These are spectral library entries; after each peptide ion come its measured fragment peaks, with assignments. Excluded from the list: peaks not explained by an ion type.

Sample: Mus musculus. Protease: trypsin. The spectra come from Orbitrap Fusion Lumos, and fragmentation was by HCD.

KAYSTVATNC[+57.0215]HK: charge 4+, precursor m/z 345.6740
peak 129.102 1000 [y1-H2O]
peak 130.086 413 [y1-NH3]
peak 136.075 641 [imm Y]
peak 147.112 521 [y1]
peak 183.113 306 [b2-NH3]
peak 244.111 332 [y6+++]
peak 266.162 283 [y2-H2O]
peak 284.172 423 [y2]
peak 330.150 587 [y5++]
peak 363.203 246 [b3]
peak 365.670 420 [y6++]
peak 432.224 486 [b4-H2O]
peak 444.205 401 [y3]
peak 541.219 279 [y4-NH3]
peak 551.284 230 [b5]
peak 558.245 705 [y4]
peak 659.294 709 [y5]
peak 730.328 355 [y6]
Reliability: 99%